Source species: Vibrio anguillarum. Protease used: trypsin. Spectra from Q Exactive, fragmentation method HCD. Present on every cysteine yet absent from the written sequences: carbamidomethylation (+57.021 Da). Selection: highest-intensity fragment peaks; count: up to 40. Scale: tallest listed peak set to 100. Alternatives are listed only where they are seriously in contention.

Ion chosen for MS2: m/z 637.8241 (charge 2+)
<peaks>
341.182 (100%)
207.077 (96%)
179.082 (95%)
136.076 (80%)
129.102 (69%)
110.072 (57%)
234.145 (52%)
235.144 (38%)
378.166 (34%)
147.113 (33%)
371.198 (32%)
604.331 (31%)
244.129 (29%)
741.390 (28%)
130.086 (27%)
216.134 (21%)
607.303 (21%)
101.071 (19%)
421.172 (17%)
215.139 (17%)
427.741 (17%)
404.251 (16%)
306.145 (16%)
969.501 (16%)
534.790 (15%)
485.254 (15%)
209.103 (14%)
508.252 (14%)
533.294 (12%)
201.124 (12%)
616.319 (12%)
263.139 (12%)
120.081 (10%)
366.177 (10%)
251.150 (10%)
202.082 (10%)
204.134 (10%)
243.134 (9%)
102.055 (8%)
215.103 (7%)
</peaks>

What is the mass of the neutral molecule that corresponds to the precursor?
It is 1273.634 Da, since (m/z − 1.00728) × 2 gives that value.

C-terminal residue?
Lysine (K).

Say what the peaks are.
102.06 imm E, 110.07 imm H, 129.10 y1-H2O, 130.09 y1-NH3, 136.08 imm Y, 147.11 y1, 179.08 a1, 201.12 internal IS, 207.08 b1, 209.10 internal HA, 215.10 internal VD, 216.13 y2-H2O, 234.15 y2, 251.15 internal IH, 306.15 b2, 366.18 internal DIH, 371.20 y7++, 404.25 y4, 421.17 b3, 427.74 y8++, 485.25 y9++, 533.29 y5, 534.79 y10++, 604.33 y6, 741.39 y7, 969.50 y9

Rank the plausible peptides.
  [Carbamyl]-YVDIHAEGISK	0.90

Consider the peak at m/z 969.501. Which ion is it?
The peak at m/z 969.501 is assigned to y9, which represents the last 9 residues (DIHAEGISK), charge 1+.